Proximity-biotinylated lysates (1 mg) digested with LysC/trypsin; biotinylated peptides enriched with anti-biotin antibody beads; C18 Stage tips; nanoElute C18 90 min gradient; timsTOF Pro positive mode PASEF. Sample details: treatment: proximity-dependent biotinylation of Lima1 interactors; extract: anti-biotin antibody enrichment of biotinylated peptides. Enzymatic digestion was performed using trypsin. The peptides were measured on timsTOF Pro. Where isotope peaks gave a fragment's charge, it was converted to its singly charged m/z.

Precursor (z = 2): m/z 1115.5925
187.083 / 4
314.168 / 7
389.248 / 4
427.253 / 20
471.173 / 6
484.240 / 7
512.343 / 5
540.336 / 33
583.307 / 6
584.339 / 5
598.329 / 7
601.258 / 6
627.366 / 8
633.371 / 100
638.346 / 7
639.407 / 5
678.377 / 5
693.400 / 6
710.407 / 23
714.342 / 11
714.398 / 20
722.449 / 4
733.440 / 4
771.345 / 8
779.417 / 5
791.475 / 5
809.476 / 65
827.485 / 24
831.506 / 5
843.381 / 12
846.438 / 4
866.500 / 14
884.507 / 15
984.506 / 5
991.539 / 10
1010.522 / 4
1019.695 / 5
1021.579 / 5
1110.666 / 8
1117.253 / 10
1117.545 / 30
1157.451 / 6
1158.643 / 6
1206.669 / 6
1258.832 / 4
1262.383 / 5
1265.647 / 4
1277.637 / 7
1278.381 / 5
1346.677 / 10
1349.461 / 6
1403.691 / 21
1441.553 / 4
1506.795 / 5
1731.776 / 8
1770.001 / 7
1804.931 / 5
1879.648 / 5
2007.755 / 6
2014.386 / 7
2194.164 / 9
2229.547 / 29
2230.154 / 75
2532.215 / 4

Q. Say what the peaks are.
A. y3 +LTR (389.248), y5 +PF (633.371), y7 +VV (831.506), y8 +C(cam) (991.539), y11 +PEE (1346.677), y12 +G (1403.691), b3 +AEL (314.168), b4 +L (427.253), b5 +I (540.336), b6 +S (627.366), b8 +TV (827.485), b9 +G (884.507), b7-H2O (710.407), b8-H2O (809.476), b9-H2O (866.500), a5 (512.343)

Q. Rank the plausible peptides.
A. AELLISTVGPEEC(cam)VVPFLTR 99%